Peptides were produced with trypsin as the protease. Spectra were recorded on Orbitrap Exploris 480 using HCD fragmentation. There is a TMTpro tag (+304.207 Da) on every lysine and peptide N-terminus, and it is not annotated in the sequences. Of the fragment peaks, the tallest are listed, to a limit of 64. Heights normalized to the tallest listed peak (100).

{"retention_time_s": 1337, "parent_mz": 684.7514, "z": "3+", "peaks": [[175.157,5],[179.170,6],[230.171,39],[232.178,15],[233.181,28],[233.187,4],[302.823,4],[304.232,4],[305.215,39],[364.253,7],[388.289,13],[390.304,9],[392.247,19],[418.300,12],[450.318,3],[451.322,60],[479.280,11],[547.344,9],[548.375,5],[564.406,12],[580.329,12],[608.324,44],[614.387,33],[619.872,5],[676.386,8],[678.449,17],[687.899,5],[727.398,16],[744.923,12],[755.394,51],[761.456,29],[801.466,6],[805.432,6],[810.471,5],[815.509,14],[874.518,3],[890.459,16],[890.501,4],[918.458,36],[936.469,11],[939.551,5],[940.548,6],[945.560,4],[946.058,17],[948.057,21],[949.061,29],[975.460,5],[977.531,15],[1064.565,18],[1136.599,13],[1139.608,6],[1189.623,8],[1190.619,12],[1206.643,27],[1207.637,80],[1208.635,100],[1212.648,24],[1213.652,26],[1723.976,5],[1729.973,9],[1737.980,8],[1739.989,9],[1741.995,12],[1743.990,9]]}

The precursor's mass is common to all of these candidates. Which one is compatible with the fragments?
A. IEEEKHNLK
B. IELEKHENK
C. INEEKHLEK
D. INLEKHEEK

Choice A (IEEEKHNLK). Matched b and y ions stand at 11 for A, 4 for B, 3 for C and 3 for D.

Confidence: very strong, 99%
Fragment annotation:
305.215 → intact tag
390.304 → a1
418.300 → b1
451.322 → y1
547.344 → b2
564.406 → y2
676.386 → b3
678.449 → y3
687.899 → b6^2+
744.923 → b7^2+
801.466 → b8^2+
805.432 → b4
815.509 → y4